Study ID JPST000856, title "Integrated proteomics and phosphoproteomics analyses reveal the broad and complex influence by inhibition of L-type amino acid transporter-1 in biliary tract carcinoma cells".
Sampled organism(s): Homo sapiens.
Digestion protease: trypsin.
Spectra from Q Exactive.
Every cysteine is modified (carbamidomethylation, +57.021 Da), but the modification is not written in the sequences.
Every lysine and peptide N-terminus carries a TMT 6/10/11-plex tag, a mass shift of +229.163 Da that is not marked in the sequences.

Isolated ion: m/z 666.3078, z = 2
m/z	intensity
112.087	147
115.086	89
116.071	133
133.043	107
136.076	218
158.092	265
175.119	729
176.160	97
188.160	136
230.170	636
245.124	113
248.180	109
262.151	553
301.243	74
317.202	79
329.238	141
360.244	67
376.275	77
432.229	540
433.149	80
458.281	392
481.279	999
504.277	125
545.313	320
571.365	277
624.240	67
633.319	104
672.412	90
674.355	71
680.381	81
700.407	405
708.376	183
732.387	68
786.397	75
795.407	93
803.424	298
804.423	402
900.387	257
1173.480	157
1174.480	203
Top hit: SDLYSSCDR
Chance of being right: 99%
Mods: only the fixed ones; Molecular formula: C51[13C]4H87N14[15N]O21S; Theoretical neutral mass: 1330.6026 Da; Mass error: -1.2 ppm; Cleavages seen: 6 of 8; Source protein: RNA binding motif protein, X-linked-like-1 (RBMXL1, Q96E39); Position in protein: 332-340; Taxon: Homo sapiens; Observed mass: 1330.601 Da
Explained peaks:
mz,ion
175.119,y1
624.240,y5
900.387,y7
317.202,b1
432.229,b2
545.313,b3
708.376,b4
795.407,b5
158.092,y1-NH3
433.149,y3-NH3
680.381,a4
112.087,imm. R-NH3
133.043,imm. C(cam)
136.076,imm. Y
230.170,tag ion